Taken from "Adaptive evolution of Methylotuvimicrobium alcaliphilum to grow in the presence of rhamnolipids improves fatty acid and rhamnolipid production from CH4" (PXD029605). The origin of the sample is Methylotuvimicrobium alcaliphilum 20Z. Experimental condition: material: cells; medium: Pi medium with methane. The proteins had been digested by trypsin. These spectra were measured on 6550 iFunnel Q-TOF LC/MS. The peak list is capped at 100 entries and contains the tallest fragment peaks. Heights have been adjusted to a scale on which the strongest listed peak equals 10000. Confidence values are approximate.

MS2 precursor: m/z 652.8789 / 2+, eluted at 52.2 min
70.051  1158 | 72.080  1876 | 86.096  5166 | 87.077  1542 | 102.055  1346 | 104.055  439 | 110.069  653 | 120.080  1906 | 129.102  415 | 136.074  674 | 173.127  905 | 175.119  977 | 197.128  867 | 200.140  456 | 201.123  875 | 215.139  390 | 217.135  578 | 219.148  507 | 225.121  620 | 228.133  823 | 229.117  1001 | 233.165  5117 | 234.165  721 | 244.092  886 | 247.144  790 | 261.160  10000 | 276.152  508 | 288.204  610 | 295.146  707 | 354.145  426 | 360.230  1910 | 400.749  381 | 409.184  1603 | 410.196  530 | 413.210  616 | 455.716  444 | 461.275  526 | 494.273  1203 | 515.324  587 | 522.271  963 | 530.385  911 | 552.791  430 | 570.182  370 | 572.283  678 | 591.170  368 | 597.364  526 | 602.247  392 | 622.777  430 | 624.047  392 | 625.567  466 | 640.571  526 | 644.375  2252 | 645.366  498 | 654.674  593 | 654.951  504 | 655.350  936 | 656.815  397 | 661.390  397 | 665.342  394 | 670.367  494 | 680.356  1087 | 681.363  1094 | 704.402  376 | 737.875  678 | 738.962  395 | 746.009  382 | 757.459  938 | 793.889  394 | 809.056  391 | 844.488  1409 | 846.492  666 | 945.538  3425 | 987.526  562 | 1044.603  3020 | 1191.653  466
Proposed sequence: IFVTSLEQVIR (firm)
Molecular formula: C60H101N15O17
Calculated monoisotopic mass: 1303.7500 Da
Source protein: Nitrogen regulatory protein P-II 2 (glnK, G4T2R7)
Residues: 91-101
Species: Methylotuvimicrobium alcaliphilum
Explained peaks: y1 175.12; y2 288.20; y4 515.32; y5 644.38; y6 757.46; y7 844.49; y8 945.54; y9 1044.60; b2 261.16; b3 360.23; b4 461.28; b6 661.39; a2 233.17; int VT-CO 173.13; int QV-CO 200.14; int VT 201.12; int FV-CO 219.15; int QV 228.13; int FV 247.14; imm V 72.08; imm L/I 86.10; imm E 102.06; imm F 120.08